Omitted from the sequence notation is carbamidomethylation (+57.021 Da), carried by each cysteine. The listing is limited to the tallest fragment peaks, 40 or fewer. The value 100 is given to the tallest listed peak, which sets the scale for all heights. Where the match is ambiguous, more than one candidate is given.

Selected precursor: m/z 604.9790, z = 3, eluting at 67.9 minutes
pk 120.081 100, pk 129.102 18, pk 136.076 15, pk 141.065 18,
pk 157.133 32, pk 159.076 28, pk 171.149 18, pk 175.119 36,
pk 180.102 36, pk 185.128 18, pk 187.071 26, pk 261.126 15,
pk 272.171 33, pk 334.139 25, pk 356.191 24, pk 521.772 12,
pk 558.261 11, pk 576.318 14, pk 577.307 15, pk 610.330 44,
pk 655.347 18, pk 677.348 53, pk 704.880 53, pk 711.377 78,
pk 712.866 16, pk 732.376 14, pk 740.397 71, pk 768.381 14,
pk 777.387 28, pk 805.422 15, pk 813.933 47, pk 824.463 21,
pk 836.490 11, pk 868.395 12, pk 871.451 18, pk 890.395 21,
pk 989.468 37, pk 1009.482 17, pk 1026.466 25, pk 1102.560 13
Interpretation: ADFAVDRDVLTGSYKR (confident, 99%)
PTMs: none
Calculated mass: 1811.9166 Da
Error: -0.8 ppm
Bonds covered: 10 of 15
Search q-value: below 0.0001
From protein: Nucleotidyltransferase (RL2183, Q1MH91)
Species: Rhizobium johnstonii
Observed mass: 1811.915 Da
Residues the ladder does not order: D6-D8, G12-K15
Explained peaks: {"120.081": "immonium F", "136.076": "immonium Y", "159.076": "a2", "175.119": "y1", "187.071": "b2", "334.139": "b3", "356.191": "y6^2+", "610.330": "y5", "655.347": "y11^2+", "704.880": "y12^2+", "711.377": "y6", "740.397": "y13^2+", "805.422": "y14-17^2+", "813.933": "y14^2+", "824.463": "y7", "871.451": "y15^2+", "890.395": "b8", "989.468": "b9", "1102.560": "b10"}

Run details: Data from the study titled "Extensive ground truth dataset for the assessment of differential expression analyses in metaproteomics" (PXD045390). Protease for the digest: trypsin. Acquired on Orbitrap Exploris 480 with HCD.